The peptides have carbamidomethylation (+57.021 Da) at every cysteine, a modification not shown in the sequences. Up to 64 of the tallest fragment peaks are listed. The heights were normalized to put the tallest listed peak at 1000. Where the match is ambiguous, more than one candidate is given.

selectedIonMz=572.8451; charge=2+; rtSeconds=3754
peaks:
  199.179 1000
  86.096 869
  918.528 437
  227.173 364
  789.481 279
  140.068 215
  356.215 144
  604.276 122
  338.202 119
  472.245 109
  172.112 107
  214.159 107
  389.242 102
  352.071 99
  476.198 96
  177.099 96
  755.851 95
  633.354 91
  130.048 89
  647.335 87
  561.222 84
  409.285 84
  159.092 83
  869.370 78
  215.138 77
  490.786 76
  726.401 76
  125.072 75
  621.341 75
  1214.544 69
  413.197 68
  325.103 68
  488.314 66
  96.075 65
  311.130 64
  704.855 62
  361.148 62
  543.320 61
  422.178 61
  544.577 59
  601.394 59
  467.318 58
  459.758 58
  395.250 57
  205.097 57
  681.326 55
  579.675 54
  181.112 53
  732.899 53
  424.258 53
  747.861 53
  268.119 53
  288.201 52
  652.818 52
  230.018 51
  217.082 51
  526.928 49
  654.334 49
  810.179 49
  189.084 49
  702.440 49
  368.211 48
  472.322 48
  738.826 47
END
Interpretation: LIESTLVTIR
Probability correct: 90%
Modified residues: none
Calculated monoisotopic mass: 1143.6863 Da
Precursor error: -9.3 ppm
Protein: Dynamin-related protein 5A (L484_002239, W9RMA5)
Protein positions: 410-419
Measured neutral mass: 1143.676 Da
Stretches of unproven order: I9-R10
Explained peaks:
86.096 L/I immonium
189.084 int ST
199.179 a2
215.138 int TL
217.082 int ES
227.173 b2
288.201 y2
338.202 b3-H2O
356.215 b3
389.242 y3
395.250 y7(2+)
459.758 y8(2+)
488.314 y4
601.394 y5
702.440 y6
789.481 y7
918.528 y8

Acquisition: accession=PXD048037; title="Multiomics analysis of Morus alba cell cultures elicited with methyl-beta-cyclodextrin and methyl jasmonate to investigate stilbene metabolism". Origin (species): Morus alba. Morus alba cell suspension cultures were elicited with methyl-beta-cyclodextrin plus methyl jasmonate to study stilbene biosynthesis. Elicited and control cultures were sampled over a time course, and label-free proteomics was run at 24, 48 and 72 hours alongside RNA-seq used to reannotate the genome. Sample details: material: suspension culture cells; extract: total protein, phenol extraction, tryptic digest. The proteins were cleaved with trypsin. Instrument: 6550 iFunnel Q-TOF LC/MS, CID.